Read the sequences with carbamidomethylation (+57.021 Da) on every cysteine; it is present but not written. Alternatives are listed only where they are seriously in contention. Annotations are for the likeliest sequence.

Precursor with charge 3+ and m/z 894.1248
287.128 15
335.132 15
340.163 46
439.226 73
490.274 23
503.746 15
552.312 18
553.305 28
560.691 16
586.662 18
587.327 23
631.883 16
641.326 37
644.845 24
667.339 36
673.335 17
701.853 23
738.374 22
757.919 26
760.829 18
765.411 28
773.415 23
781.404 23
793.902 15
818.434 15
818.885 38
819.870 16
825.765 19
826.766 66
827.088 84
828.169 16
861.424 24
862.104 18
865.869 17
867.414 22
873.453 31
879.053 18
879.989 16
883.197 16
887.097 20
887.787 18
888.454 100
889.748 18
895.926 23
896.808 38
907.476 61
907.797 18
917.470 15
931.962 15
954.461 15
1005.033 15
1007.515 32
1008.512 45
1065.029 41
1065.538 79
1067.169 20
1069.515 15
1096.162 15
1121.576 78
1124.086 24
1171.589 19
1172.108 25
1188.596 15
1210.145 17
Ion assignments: parent-NH3+++ (888.454) | y19++ 13C (1065.538) | y20++ (1121.576) | b4 (439.226) | y16++ (907.476) | b3 (340.163) | y19++ (1065.029) | b15++ (818.885) | b6 (667.339) | y18++ (1007.515) | y13++ (757.919) | y11++ (644.845) | y10++ (587.327) | b8 (867.414) | b7 (738.374) | b5 (552.312) | b17++ (931.962) | y7 (818.434)
Best hit: TTHVLDAEPSDLIDEIIKEAESVR
P(correct): 0.90
PTMs: none | Molecular formula: C115H190N30O43 | Explained intensity: 42% | Backbone bonds with an ion: 11 of 23 | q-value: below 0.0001 | Neutral mass: 2679.353 Da | Residues whose order the peaks leave open: T1-H3, P9-D11, K18-R24

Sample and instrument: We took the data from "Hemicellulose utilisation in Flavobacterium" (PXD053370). Taxon: Flavobacterium sp. F52. Sample conditions: strain: DSM2064 (UW101); material: whole cells; medium: minimal A medium with glucose. Digestion protease: trypsin. Analysis was carried out on Orbitrap Fusion.